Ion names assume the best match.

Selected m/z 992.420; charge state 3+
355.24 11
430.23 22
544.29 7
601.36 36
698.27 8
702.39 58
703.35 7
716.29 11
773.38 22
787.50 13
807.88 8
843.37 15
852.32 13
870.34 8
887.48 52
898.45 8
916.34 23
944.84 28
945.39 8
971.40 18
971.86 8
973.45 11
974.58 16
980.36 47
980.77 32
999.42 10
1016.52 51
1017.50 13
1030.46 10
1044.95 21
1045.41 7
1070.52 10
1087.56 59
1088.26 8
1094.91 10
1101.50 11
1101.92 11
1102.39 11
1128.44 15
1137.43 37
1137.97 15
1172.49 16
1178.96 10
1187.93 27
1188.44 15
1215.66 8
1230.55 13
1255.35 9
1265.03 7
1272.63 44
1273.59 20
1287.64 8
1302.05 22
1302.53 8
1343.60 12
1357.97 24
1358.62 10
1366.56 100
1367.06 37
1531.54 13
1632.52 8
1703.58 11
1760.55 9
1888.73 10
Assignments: {"1366.56": "b28(2+)", "1087.56": "y11", "702.39": "y7", "887.48": "y9", "1016.52": "y10", "980.36": "b20(2+)", "1272.63": "y13", "1137.43": "b23(2+)", "601.36": "y6", "944.84": "b19(2+)", "1187.93": "b24(2+)", "916.34": "b9", "773.38": "y8", "1302.05": "b27(2+)", "430.23": "y4", "1044.95": "b21(2+)", "971.40": "b20-H2O(2+)", "1172.49": "b12", "843.37": "b17-H2O(2+)", "1128.44": "b23-H2O(2+)", "852.32": "b17(2+)", "787.50": "y16(2+) or b8", "1017.50": "y10 13C", "1531.54": "b15", "1230.55": "y25(2+)", "1343.60": "y14", "1101.92": "b22(2+)", "973.45": "b10", "1101.50": "b11", "716.29": "b7", "355.24": "y3-H2O", "1888.73": "b19", "1070.52": "y11-NH3", "1094.91": "y22(2+)", "1030.46": "y21(2+)", "999.42": "y10-NH3", "1178.96": "b24-H2O(2+)", "698.27": "b7-H2O", "1215.66": "y12", "1287.64": "b13", "807.88": "b16-H2O(2+)", "898.45": "b9-H2O", "870.34": "y9-NH3", "544.29": "y5", "703.35": "y7 13C"}
Call: EADAEAEAEGKADDETAGQAENATGNGEPK
Confidence in the match: 0.99
Could also be: n/a
PTMs: none
Monoisotopic mass: 2974.2548 Da
Share of listed intensity explained: 79%
Bonds covered: 22 of 29
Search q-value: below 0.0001
Source protein: CSD domain-containing protein (AB1Y20_000256, A0AB34K7L4)
Protein's organism: Prymnesium parvum
Measured neutral mass: 2974.238 Da

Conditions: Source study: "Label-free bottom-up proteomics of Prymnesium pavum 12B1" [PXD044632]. The biological source of the sample is Prymnesium parvum. Sample details: strain: 12B1; material: lyophilized cell pellet; extract: tryptic peptides (urea/SDS lysate). The sample was digested using trypsin. These are CID spectra acquired on Orbitrap Fusion. MS2 resolution: low (0.5 m/z tolerance).